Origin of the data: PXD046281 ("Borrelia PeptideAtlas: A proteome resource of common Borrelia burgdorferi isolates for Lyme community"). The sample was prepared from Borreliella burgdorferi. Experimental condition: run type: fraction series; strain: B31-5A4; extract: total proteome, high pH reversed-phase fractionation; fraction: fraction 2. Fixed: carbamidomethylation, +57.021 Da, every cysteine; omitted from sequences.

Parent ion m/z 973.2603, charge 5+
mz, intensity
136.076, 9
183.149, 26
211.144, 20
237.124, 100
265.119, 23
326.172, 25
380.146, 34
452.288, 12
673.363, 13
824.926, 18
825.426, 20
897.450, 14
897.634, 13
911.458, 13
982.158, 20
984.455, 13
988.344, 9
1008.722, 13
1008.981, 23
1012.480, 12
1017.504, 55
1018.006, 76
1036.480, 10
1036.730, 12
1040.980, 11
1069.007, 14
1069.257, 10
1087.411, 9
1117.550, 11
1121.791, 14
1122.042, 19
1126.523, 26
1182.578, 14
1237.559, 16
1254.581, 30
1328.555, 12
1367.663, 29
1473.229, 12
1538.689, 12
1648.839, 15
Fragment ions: none made
Ranking: no confident match
Neutral mass: 4861.265 Da